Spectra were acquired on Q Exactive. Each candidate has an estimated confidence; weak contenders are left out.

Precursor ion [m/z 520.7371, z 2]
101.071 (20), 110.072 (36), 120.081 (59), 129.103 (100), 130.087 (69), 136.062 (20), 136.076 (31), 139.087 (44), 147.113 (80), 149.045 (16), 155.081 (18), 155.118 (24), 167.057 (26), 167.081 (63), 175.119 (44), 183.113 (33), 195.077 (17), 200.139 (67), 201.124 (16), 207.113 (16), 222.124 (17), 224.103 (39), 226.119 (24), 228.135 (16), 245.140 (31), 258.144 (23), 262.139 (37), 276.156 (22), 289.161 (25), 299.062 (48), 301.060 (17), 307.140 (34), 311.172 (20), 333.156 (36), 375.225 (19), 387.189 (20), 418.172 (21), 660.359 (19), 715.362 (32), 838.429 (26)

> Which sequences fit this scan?
NLT(ph)NLEEK
P(correct): 0.99
Other contenders: none found

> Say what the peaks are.
129.103 = y(1)-H2O, 130.087 = y(1)-NH3, 147.113 = y(1), 200.139 = a(2), 228.135 = b(2), 258.144 = y(2)-H2O, 276.156 = y(2), 311.172 = b(3)-H3PO4, 387.189 = y(3)-H2O, 715.362 = y(6)-H3PO4

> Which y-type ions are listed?
y1 and y2.

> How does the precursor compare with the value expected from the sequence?
Theory gives m/z 520.7366; the error is then +0.9 ppm.